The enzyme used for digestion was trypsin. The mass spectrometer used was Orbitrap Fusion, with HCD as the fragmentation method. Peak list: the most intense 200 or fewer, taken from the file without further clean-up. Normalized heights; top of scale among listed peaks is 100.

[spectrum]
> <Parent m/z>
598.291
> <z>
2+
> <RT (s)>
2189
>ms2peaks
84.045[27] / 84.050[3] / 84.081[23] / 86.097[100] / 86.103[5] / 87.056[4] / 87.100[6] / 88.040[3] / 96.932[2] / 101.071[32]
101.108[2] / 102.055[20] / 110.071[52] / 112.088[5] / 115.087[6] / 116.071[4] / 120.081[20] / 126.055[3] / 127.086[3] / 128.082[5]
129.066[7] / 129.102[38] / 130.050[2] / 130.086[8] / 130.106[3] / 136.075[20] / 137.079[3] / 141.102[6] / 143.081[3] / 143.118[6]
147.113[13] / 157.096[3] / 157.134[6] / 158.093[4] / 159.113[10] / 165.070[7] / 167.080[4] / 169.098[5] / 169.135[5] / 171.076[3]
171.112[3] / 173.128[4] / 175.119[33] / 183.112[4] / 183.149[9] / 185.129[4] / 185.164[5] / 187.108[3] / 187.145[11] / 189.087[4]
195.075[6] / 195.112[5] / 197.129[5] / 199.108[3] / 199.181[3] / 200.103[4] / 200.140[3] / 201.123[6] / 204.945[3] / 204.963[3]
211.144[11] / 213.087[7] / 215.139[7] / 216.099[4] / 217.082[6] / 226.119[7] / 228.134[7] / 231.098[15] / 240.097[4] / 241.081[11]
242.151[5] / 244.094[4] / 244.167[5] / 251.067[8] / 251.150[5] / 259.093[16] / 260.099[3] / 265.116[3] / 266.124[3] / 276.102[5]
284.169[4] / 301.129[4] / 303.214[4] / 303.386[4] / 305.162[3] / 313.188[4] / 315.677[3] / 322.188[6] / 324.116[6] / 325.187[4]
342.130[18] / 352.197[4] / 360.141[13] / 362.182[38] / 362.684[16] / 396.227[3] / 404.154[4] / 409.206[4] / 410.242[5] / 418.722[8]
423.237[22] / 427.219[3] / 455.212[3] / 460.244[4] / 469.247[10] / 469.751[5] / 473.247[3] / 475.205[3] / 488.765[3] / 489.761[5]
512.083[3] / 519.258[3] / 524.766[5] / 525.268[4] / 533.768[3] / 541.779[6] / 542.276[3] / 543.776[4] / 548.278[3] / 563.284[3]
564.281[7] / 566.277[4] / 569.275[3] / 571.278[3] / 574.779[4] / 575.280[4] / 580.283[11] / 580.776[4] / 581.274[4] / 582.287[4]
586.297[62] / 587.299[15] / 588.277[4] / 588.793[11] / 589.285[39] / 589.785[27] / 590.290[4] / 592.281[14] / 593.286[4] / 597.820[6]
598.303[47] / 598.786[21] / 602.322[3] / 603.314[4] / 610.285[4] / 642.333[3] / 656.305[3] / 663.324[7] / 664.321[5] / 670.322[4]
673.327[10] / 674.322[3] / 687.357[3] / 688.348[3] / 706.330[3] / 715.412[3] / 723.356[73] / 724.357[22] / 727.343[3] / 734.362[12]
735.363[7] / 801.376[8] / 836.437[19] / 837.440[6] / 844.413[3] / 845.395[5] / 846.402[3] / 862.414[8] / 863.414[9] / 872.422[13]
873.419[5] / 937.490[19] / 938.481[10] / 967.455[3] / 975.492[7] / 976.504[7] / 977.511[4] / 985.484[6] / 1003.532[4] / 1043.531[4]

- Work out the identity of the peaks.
  175.119 [y1 +R] | 322.188 [y2 +F] | 423.237 [y3 +T] | 586.297 [y4 +Y] | 723.356 [y5 +H] | 362.182 [y5++] | 836.437 [y6 +L] | 418.722 [y6++] | 937.490 [y7 +T] | 469.247 [y7++] | 533.768 [y8++ +E] | 259.093 [b2 +EE] | 360.141 [b3 +T] | 610.285 [b5 +LH] | 158.093 [y1-NH3] | 305.162 [y2-NH3] | 569.275 [y4-NH3] | 706.330 [y5-NH3] | 460.244 [y7-H2O++] | 524.766 [y8-H2O++] | 241.081 [b2-H2O] | 342.130 [b3-H2O] | 455.212 [b4-H2O] | 102.055 [a1] | 231.098 [a2] | 582.287 [a5] | 589.285 [precursor-H2O++] | 187.145 [int. TL-CO] | 197.129 [int. TL-H2O] | 215.139 [int. TL] | 251.150 [int. LH] | 301.129 [int. HY] | 352.197 [int. TLH] | 84.045 [imm E-H2O] | 86.097 [imm L/I] | 110.071 [imm H] | 112.088 [imm R-NH3] | 120.081 [imm F] | 136.075 [imm Y] | 87.100 [imm L/I M+1] | 137.079 [imm Y M+1] | 260.099 [b2 M+1] | 362.684 [y5++ M+1] | 469.751 [y7++ M+1] | 525.268 [y8-H2O++ M+1] | 587.299 [y4 M+1] | 589.785 [precursor-H2O++ M+1] | 590.290 [precursor-H2O++ M+2] | 724.357 [y5 M+1] | 837.440 [y6 M+1]

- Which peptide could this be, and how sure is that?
  EETLHYTFR
Confidence in the match: 99%
Close rivals: none in contention

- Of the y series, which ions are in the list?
  y1, y2, y3, y4, y5, y6, y7 and y8.

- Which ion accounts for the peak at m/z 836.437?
  Ion y6 is the peak at m/z 836.437: the last 6 residues (LHYTFR), charge 1+.

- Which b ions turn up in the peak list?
  b2, b3 and b5.